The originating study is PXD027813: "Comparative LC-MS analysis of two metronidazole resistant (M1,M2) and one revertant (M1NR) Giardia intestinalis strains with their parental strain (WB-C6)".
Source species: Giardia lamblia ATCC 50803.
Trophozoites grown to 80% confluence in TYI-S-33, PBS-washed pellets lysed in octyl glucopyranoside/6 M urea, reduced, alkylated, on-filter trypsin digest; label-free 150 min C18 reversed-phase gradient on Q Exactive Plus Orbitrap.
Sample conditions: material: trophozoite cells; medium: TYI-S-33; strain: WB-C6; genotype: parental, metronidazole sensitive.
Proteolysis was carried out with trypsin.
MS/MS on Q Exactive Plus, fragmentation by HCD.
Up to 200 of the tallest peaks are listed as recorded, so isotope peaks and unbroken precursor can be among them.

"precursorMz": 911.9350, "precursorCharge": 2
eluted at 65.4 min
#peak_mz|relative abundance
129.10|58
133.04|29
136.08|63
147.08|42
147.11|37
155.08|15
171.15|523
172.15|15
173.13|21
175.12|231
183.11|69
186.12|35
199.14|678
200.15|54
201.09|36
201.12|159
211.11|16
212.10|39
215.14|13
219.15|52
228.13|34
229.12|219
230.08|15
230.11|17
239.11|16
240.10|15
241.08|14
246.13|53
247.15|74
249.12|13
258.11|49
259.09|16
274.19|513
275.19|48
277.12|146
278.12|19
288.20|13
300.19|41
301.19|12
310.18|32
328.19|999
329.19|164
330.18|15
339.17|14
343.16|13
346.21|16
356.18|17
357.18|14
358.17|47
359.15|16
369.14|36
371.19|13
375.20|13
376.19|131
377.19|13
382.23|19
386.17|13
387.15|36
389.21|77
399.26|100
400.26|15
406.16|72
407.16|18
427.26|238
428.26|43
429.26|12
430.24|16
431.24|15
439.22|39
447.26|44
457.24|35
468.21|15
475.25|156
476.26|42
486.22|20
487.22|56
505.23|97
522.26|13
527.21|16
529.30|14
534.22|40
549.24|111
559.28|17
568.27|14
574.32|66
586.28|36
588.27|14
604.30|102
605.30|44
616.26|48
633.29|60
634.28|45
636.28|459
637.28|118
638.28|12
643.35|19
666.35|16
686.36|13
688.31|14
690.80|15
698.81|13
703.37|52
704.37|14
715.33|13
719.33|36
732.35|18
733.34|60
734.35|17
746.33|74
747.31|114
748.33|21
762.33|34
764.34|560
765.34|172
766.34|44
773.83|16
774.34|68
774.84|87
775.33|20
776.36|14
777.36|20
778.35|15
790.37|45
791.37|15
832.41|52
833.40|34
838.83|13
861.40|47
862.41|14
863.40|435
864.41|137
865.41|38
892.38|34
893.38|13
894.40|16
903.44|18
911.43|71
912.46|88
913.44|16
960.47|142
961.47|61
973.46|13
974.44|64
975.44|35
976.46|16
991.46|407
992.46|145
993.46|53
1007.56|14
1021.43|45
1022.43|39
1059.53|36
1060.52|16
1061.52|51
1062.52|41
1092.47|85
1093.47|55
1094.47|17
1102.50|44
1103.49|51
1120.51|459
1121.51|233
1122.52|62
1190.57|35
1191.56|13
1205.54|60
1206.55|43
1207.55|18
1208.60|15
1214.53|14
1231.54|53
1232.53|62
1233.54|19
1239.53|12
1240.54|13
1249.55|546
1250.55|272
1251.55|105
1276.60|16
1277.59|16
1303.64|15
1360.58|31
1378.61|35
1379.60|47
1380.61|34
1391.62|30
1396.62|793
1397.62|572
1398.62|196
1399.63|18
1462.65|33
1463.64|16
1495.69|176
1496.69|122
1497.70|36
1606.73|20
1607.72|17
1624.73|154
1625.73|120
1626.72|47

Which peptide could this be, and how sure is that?
#1 VVEVFEEQVQSC[+57.0215]DVR [0.99]

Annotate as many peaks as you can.
175.12 y1
274.19 y2
389.21 y3
549.24 y4
636.28 y5
764.34 y6
863.40 y7
991.46 y8
1120.51 y9
1249.55 y10
1396.62 y11
698.81 y11++
1495.69 y12
1624.73 y13
199.14 b2
328.19 b3
427.26 b4
574.32 b5
703.37 b6
832.41 b7
960.47 b8
1059.53 b9
746.33 y6-H2O
747.31 y6-NH3
973.46 y8-H2O
974.44 y8-NH3
1102.50 y9-H2O
1231.54 y10-H2O
1232.53 y10-NH3
1378.61 y11-H2O
1379.60 y11-NH3
1606.73 y13-H2O
310.18 b3-H2O
171.15 a2
300.19 a3
399.26 a4
201.12 internal-VE-CO
211.11 internal-VE-H2O
219.15 internal-VF-CO
228.13 internal-QV
229.12 internal-VE
230.11 internal-EQ-CO
240.10 internal-EQ-H2O
241.08 internal-EE-H2O
247.15 internal-VF
249.12 internal-FE-CO
258.11 internal-EQ
259.09 internal-EE
277.12 internal-FE
339.17 internal-EQV-H2O
357.18 internal-EQV
358.17 internal-EVF-H2O
369.14 internal-EEQ-H2O
376.19 internal-EVF
387.15 internal-EEQ
406.16 internal-FEE
475.25 internal-VEVF
486.22 internal-EEQV
505.23 internal-EVFE
534.22 internal-FEEQ
133.04 C(cam) immonium
172.15 a2 13C
200.15 b2 13C
275.19 y2 13C
278.12 internal-FE 13C
301.19 a3 13C
329.19 b3 13C
377.19 internal-EVF 13C
400.26 a4 13C
407.16 internal-FEE 13C
428.26 b4 13C
476.26 internal-VEVF 13C
637.28 y5 13C
704.37 b6 13C
765.34 y6 13C
766.34 y6 13C2
864.41 y7 13C
961.47 b8 13C
975.44 y8-NH3 13C
992.46 y8 13C
993.46 y8 13C2
1103.49 y9-H2O 13C
1121.51 y9 13C
1122.52 y9 13C2
1233.54 y10-NH3 13C
1250.55 y10 13C
1251.55 y10 13C2
1380.61 y11-NH3 13C
1397.62 y11 13C
1398.62 y11 13C2
1399.63 y11 13C3
1496.69 y12 13C
1625.73 y13 13C
1626.72 y13 13C2

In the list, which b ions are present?
b2, b3, b4, b5, b6, b7, b8 and b9.

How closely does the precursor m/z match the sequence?
m/z (calc) = 911.9356; error = -0.7 ppm.

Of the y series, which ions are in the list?
y1, y2, y3, y4, y5, y6, y7, y8, y9, y10, y11, y12 and y13.